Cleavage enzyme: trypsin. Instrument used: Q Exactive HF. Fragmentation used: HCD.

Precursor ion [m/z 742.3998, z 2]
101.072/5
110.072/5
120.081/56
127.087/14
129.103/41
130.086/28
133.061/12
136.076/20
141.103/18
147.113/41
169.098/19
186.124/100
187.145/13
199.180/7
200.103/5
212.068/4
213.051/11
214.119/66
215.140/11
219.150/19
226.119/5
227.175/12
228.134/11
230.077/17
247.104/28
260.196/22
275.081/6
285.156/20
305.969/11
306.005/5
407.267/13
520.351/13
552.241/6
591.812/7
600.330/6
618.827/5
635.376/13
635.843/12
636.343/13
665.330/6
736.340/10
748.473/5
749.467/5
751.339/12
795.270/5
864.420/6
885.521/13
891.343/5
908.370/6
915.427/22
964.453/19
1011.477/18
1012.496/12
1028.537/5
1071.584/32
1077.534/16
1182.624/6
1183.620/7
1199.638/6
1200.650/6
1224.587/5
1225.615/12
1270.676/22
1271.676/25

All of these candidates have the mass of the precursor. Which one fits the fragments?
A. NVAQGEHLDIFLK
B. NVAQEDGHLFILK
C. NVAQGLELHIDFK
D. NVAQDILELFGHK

Which one? A, NVAQGEHLDIFLK. Matched fragment ions of the b and y series: 17 for A, 12 for B, 8 for C and 8 for D.

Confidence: firm
Assigned peaks: 147.113 [y1 +K], 260.196 [y2 +L], 407.267 [y3 +F], 520.351 [y4 +I], 635.376 [y5 +D], 885.521 [y7 +HL], 1071.584 [y9 +GE], 1199.638 [y10 +Q], 600.330 [y10++], 1270.676 [y11 +A], 635.843 [y11++], 214.119 [b2 +NV], 285.156 [b3 +A], 736.340 [b7], 964.453 [b9 +LD], 1077.534 [b10 +I], 1224.587 [b11 +F], 129.103 [y1-H2O], 130.086 [y1-NH3], 1182.624 [y10-NH3], 591.812 [y10-NH3++], 186.124 [a2], 200.103 [int(AQ)], 101.072 [imm. Q], 110.072 [imm. H], 120.081 [imm. F], 636.343 [y11++ iso1], 1183.620 [y10-NH3 iso1], 1200.650 [y10 iso1], 1271.676 [y11 iso1]